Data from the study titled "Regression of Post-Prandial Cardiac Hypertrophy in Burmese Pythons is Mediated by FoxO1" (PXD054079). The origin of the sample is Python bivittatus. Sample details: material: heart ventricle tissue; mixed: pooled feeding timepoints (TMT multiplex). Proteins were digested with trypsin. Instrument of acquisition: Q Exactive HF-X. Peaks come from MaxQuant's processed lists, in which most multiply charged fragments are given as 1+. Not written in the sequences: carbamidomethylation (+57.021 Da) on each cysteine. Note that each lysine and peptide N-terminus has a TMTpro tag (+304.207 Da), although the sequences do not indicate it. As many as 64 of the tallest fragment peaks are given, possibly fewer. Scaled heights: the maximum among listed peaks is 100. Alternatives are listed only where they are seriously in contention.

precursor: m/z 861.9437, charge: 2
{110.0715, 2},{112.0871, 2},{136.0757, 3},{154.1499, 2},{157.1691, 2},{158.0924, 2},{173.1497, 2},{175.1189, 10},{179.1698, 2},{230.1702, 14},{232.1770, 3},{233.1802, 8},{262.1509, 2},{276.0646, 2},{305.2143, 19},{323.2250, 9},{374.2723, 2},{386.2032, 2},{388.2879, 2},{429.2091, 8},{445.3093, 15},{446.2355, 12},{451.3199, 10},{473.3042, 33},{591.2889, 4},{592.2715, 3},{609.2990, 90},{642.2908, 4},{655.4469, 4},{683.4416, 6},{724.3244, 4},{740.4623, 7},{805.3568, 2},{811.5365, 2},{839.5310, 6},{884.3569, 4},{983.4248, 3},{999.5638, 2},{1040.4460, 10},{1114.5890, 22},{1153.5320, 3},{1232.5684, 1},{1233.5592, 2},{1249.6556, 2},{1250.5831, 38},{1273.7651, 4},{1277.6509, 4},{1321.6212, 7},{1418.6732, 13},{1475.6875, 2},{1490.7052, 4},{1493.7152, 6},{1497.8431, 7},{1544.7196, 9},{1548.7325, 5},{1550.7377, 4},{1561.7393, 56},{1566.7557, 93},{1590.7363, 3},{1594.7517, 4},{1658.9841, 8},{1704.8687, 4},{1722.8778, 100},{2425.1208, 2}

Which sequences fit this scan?
1) PAPLGVCDYPSSR	near certain

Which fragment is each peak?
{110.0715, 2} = none,{112.0871, 2} = Imm-R-NH3,{136.0757, 3} = Imm-Y,{154.1499, 2} = none,{157.1691, 2} = none,{158.0924, 2} = y1-NH3,{173.1497, 2} = none,{175.1189, 10} = y1,{179.1698, 2} = none,{230.1702, 14} = none,{232.1770, 3} = none,{233.1802, 8} = none,{262.1509, 2} = y2,{276.0646, 2} = internal-CD,{305.2143, 19} = whole tag,{323.2250, 9} = none,{374.2723, 2} = a1,{386.2032, 2} = none,{388.2879, 2} = none,{429.2091, 8} = y4-NH3,{445.3093, 15} = a2,{446.2355, 12} = y4,{451.3199, 10} = none,{473.3042, 33} = b2,{591.2889, 4} = y5-H2O,{592.2715, 3} = y5-NH3,{609.2990, 90} = y5,{642.2908, 4} = internal-PLGVCD,{655.4469, 4} = a4,{683.4416, 6} = b4,{724.3244, 4} = y6,{740.4623, 7} = b5,{805.3568, 2} = none,{811.5365, 2} = a6,{839.5310, 6} = b6,{884.3569, 4} = y7,{983.4248, 3} = y8,{999.5638, 2} = b7,{1040.4460, 10} = y9,{1114.5890, 22} = b8,{1153.5320, 3} = y10,{1232.5684, 1} = y11-H2O,{1233.5592, 2} = y11-NH3,{1249.6556, 2} = a9,{1250.5831, 38} = y11,{1273.7651, 4} = none,{1277.6509, 4} = b9,{1321.6212, 7} = y12,{1418.6732, 13} = none,{1475.6875, 2} = none,{1490.7052, 4} = none,{1493.7152, 6} = none,{1497.8431, 7} = none,{1544.7196, 9} = none,{1548.7325, 5} = none,{1550.7377, 4} = none,{1561.7393, 56} = none,{1566.7557, 93} = none,{1590.7363, 3} = none,{1594.7517, 4} = none,{1658.9841, 8} = none,{1704.8687, 4} = none,{1722.8778, 100} = precursor,{2425.1208, 2} = none

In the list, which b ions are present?
b2, b4, b5, b6, b7, b8 and b9.

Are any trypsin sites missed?
Missed cleavages: none.

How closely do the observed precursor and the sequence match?
The theoretical value, m/z 861.9438, yields a relative error of -0.2 ppm.

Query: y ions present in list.
y1, y2, y4, y5, y6, y7, y8, y9, y10, y11 and y12.